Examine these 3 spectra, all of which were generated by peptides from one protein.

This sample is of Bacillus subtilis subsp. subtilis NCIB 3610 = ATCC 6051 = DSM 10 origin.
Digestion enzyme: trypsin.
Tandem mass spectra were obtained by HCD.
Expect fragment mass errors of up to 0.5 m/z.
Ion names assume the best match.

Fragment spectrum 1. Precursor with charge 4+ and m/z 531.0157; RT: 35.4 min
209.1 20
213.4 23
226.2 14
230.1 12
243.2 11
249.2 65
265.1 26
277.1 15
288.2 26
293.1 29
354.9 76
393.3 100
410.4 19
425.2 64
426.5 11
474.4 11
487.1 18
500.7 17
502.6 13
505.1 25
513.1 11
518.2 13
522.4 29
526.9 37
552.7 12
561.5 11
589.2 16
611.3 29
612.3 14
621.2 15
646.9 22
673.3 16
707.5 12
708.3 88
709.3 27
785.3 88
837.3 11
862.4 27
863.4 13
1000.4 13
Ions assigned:
288.2 y2+
425.2 y3+
213.4 y3++
611.3 y4+
708.3 y5+
354.9 y5++
837.3 y6+
1000.4 y7+
500.7 y7++
646.9 y9++
474.4 y10+++
243.2 b2+
487.1 b4+
561.5 b9++
707.5 b11++
226.2 b2-NH3+
673.3 a6+
612.3 y4+ 13C
709.3 y5+ 13C
Likeliest peptide: NKEDITKYEYEPWHLR - 99%

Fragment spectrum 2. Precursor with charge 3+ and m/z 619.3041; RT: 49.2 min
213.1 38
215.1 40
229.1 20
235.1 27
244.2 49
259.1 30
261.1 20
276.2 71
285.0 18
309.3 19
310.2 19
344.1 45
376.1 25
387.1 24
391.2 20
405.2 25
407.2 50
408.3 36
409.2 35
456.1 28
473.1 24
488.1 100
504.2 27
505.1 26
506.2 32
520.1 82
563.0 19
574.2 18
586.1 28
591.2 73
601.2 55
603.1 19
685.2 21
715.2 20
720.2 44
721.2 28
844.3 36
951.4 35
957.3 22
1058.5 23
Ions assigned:
276.2 y2+
586.1 y4+
715.2 y5+
844.3 y6+
957.3 y7+
1058.5 y8+
213.1 b2+
456.1 b4+
685.2 b6+
405.2 y3-H2O+
Likeliest peptide: VIQDNDLTLEEYFEK - 99%

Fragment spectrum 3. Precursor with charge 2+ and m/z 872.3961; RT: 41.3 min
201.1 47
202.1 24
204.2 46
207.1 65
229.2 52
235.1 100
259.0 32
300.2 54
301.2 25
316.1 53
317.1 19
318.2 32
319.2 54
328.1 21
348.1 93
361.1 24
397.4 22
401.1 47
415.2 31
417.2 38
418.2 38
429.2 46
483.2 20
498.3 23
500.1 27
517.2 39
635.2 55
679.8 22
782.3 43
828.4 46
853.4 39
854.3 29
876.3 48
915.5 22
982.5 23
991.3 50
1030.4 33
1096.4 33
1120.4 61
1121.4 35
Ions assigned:
204.2 y2+
319.2 y3+
635.2 y7+
782.3 y8+
853.4 y9+
982.5 y10+
1096.4 y11+
259.0 b3+
517.2 b5-H2O+
Likeliest peptide: SNGFELNEAFGSTADGK - 99%

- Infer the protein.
  Putative carboxypeptidase YodJ (yodJ, O34866).

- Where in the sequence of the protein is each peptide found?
  SNGFELNEAFGSTADGK (197-213), NKEDITKYEYEPWHLR (231-246), VIQDNDLTLEEYFEK (255-269).

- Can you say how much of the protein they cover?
  Out of 273 residues, 48; that is 18%.